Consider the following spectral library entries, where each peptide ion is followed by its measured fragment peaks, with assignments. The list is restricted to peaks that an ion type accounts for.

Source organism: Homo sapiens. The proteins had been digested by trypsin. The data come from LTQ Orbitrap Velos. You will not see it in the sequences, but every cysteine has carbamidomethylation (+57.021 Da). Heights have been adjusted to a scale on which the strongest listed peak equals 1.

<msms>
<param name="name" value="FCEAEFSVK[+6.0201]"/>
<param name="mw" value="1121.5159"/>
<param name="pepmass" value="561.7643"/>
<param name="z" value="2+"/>
<mz>84.045 102.055 120.081 133.043 135.122 136.106 153.133 183.076 201.087 217.097 235.107 252.201 262.085 277.117 280.111 290.080 308.106 312.119 330.130 339.233 348.155 361.118 437.145 486.301 490.163 615.342 686.379 797.413 815.422 975.455</mz>
<rel>0.021 0.054 1.000 0.061 0.063 0.073 0.121 0.031 0.065 0.063 0.019 0.061 0.042 0.024 0.035 0.060 0.045 0.027 0.039 0.100 0.026 0.050 0.018 0.079 0.023 0.028 0.080 0.024 0.074 0.027</rel>
<ion>"immonium E-H2O" "immonium E" "immonium F" "immonium C(cam)" "y1-H2O" "y1-NH3" "y1" "internal EA-H2O" "internal EA" "internal FS-H2O" "internal FS" "y2" "internal CE-CO" "internal EF" "a2" "internal CE" "b2" "internal EAE-H2O" "internal EAE" "y3" "internal AEF" "internal CEA" "b3" "y4" "internal CEAE" "y5" "y6" "y7-H2O" "y7" "y8"</ion>
</msms>
How sure: secure